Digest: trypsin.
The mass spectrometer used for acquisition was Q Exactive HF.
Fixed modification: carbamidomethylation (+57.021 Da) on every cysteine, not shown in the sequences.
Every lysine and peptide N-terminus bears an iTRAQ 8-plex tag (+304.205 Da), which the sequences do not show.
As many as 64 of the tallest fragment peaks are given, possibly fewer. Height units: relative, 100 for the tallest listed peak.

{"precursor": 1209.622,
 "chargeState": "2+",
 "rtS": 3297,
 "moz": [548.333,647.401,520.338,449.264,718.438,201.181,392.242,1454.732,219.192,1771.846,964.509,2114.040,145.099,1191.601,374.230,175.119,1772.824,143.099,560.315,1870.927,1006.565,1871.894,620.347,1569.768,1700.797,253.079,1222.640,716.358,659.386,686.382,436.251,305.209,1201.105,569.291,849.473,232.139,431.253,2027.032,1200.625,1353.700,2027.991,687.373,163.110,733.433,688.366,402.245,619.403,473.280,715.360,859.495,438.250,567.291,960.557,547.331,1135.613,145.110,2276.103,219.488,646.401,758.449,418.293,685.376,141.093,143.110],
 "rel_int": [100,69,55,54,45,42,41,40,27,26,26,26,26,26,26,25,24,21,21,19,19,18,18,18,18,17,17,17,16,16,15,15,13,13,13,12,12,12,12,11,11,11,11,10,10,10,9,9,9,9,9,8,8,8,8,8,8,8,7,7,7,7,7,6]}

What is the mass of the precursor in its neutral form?
Neutral mass = 2 × (m/z − 1.00728) = 2417.229 Da.

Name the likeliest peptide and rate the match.
#1 SGVVAMDTMSEFTVVSAAVGR, 99%

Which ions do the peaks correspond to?
b3 (548.33); b4 (647.40); a3 (520.34); b2 (449.26); b5 (718.44); b1 (392.24); y14 (1454.73); y17 (1771.85); b7 (964.51); y1 (175.12); y6 (560.32); y18 (1870.93); y10 (1006.57); y15 (1569.77); y16 (1700.80); y12 (1222.64); y7 (659.39); cleaved tag (305.21); precursor-NH3(2+) (1201.11); b6 (849.47); y2 (232.14); b2-H2O (431.25); precursor-H2O(2+) (1200.63); y13 (1353.70); y4 (402.25); a4 (619.40); y5 (473.28); y9 (859.50); y11 (1135.61); y8 (758.45)

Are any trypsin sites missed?
None were missed.

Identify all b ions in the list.
b1, b2, b3, b4, b5, b6 and b7.

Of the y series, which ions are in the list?
y1, y2, y4, y5, y6, y7, y8, y9, y10, y11, y12, y13, y14, y15, y16, y17 and y18.

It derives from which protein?
RCC1-like domain-containing protein (C7M84_020022, A0A423SDC0), residues 157 to 177.